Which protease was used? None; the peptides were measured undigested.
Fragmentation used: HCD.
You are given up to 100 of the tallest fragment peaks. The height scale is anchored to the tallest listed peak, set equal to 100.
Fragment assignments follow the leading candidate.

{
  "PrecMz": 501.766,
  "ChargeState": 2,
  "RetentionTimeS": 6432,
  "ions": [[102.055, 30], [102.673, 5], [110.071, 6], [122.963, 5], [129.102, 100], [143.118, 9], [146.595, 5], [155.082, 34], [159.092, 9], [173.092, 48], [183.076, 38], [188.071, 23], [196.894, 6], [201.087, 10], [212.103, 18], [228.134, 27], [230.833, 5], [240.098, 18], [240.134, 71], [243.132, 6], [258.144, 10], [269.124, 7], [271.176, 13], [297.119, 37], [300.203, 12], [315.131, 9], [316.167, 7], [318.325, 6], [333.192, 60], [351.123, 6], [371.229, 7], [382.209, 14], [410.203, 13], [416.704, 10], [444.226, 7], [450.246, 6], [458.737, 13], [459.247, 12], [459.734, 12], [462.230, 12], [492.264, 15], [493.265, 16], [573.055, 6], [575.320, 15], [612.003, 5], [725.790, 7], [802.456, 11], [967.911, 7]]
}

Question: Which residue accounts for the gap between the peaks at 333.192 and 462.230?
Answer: The spacing of 129.038 matches glutamate (E), whose residue mass is 129.043.

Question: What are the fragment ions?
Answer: 102.06 = a(1), 159.09 = immonium W, 173.09 = a(2), 183.08 = b(2)-H2O, 201.09 = b(2), 228.13 = int. GGL, 240.10 = b(3)-H2O, 297.12 = b(4)-H2O, 315.13 = b(4), 316.17 = y(2)-NH3, 333.19 = y(2), 371.23 = int. LEK, 410.20 = b(5)-H2O, 444.23 = y(3)-H2O, 462.23 = y(3), 575.32 = y(4), 802.46 = y(7)

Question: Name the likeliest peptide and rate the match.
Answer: EAGGLLEKW
Confidence in the match: 0.99

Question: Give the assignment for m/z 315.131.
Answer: The peak at m/z 315.131 comes from b(4), that is, the first 4 residues (EAGG), charge 1+.

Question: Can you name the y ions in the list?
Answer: y2, y3, y4 and y7.

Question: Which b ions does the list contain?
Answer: b2 and b4.

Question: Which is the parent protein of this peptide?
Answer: Apolipoprotein B receptor (APOBR, Q0VD83), residues 873 to 881.